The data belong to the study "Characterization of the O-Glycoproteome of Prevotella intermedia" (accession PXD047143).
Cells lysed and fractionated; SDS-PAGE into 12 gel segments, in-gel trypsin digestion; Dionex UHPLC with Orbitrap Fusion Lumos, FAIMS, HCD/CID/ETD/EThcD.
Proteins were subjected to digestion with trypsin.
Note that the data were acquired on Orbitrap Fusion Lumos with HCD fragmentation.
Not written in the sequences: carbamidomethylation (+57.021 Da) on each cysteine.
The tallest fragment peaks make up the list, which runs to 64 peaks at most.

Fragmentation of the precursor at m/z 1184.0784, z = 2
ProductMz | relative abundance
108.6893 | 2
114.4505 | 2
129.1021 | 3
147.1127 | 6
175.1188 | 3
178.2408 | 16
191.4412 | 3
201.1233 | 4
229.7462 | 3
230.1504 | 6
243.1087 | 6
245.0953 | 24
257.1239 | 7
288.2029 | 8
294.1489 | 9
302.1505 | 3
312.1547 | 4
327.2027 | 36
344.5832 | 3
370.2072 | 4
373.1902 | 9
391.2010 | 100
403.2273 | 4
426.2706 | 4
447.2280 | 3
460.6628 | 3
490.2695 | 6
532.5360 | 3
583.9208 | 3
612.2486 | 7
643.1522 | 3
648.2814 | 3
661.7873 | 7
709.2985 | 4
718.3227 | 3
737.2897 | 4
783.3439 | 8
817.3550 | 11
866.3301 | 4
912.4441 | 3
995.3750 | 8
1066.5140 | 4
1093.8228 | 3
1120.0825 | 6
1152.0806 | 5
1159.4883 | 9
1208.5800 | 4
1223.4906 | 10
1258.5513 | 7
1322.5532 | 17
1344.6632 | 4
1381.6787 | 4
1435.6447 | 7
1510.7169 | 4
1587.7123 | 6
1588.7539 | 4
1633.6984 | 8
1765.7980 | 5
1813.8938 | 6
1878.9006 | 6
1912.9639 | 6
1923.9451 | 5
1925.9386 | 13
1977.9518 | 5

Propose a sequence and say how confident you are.
YSTM[Oxidation]THEELDVLESILVPM[Oxidation]K
Confidence: 99%

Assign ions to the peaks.
ion	m/z
y1-H2O	129.1021
y1	147.1127
int SI	201.1233
y2-CH4SO	230.1504
int PM[Oxidation]	245.0953
y2	294.1489
y3-CH4SO	327.2027
y3-H2O	373.1902
y3	391.2010
y4-CH4SO	426.2706
y4	490.2695
b10²⁺	612.2486
b11²⁺	661.7873
a6	709.2985
b12²⁺	718.3227
b6	737.2897
b14-H2O²⁺	817.3550
b7	866.3301
b8	995.3750
prec-CH4SO²⁺	1152.0806
b10-CH4SO	1159.4883
b10	1223.4906
b11-CH4SO	1258.5513
b11	1322.5532
b12	1435.6447
b14-CH4SO	1587.7123
b14-H2O	1633.6984
b16-CH4SO	1813.8938
b17-CH4SO	1912.9639

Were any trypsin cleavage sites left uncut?
No, none.